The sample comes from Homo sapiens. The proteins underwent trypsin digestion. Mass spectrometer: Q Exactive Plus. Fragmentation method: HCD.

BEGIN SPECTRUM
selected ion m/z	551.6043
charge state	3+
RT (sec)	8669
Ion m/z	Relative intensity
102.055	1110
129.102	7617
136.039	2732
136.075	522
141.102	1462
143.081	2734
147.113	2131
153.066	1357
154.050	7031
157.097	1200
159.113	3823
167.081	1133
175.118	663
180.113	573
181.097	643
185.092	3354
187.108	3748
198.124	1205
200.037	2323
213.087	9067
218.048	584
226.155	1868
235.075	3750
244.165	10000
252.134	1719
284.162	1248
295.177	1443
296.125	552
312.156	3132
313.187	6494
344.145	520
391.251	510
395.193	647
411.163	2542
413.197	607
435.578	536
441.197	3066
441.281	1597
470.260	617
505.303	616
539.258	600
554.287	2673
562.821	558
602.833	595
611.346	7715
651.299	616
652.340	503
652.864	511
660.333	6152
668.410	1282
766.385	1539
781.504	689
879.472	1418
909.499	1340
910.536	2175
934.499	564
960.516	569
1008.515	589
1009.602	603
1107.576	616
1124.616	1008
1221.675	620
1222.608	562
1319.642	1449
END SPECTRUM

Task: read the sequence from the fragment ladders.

The precursor has m/z 551.6043 and charge 3+, which gives a neutral mass of 1651.791 Da.

y ladder, starting at 19.018 for water plus a proton, read from the C-terminus:
y1 147.113: +128.095 = K
y2 244.165: +97.052 = P
y3 411.163: +166.998 = S(+79.97)
y4 539.258: +128.095 = K
y5 652.340: +113.082 = L/I
y6 766.385: +114.045 = N
y7 879.472: +113.087 = L/I
y8 1008.515: +129.043 = E
y9 1107.576: +99.061 = V
y10 1222.608: +115.032 = D
Delta mass, final y ion to intact peptide (MH+): 430.19 = a gap that this step does not resolve

Sequence with mass gaps: [430.19]DVELNLKS[Phospho]PK. Any L could be I.

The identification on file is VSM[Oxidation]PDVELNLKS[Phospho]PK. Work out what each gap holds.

430.19 = VSM[Oxidation]P (calculated 430.189)
Total: 1651.789 Da calculated, 1651.791 Da from the precursor.

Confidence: firm, 99%
Peak assignments: {"y1+ +K": 147.113, "y2+ +P": 244.165, "y3+ +S[Phospho]": 411.163, "y4+ +K": 539.258, "y5+ +L": 652.340, "y6+ +N": 766.385, "y7+ +L": 879.472, "y8+ +E": 1008.515, "y9+ +V": 1107.576, "y10+ +D": 1222.608, "y11++ +P": 660.333, "b2+ +VS": 187.108, "y1-H2O+": 129.102, "y2-H2O+": 226.155, "y3-H3PO4+": 313.187, "y3-H3PO4++": 157.097, "y4-H3PO4+": 441.281, "y6-H3PO4+": 668.410, "y7-H3PO4++": 391.251, "y8-H3PO4+": 910.536, "y9-H3PO4+": 1009.602, "y9-H3PO4++": 505.303, "y10-H3PO4++": 562.821, "y11-H3PO4+": 1221.675, "y11-H3PO4++": 611.346, "a2+": 159.113, "int PD-CO": 185.092, "int PD": 213.087, "int SM[Oxidation]": 235.075, "int PDV": 312.156, "int DVE": 344.145, "int PDVE": 441.197, "int ELNL": 470.260, "immonium E": 102.055}